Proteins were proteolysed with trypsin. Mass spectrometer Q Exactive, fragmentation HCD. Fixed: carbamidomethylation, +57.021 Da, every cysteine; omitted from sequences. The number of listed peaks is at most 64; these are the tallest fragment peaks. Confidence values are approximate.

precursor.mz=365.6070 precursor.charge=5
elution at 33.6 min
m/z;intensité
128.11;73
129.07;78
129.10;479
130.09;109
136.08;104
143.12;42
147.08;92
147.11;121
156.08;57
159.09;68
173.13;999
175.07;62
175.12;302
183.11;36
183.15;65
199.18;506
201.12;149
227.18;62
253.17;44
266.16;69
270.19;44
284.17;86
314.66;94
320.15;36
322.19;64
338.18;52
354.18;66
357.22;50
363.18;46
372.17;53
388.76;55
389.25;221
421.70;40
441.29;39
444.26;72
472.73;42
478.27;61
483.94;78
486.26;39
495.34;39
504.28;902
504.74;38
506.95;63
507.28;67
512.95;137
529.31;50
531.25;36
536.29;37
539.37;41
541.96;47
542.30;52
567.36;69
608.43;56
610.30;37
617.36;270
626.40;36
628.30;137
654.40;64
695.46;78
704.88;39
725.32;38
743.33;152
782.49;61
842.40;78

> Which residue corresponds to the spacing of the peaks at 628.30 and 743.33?
The gap comes to 115.03. The residue that fits is aspartate (D), residue mass 115.03.

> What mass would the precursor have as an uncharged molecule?
By the relation M = (m/z − 1.00728) × 5, M is 1822.999 Da.

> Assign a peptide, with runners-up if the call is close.
#1 SLSSLRPIKVDSQEHK	99%

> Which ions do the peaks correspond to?
129.10 -> y1-H2O; 130.09 -> y1-NH3; 147.11 -> y1; 173.13 -> a2; 183.11 -> b2-H2O; 201.12 -> b2; 266.16 -> y2-H2O; 284.17 -> y2; 314.66 -> y5++; 357.22 -> int(SLR); 372.17 -> y6++; 421.70 -> y7++; 444.26 -> int(SSLR); 483.94 -> y12+++; 495.34 -> int(RPIK); 512.95 -> y13+++; 541.96 -> y14+++; 542.30 -> y14+++ iso1; 610.30 -> y5-H2O; 628.30 -> y5; 725.32 -> y6-H2O; 743.33 -> y6; 842.40 -> y7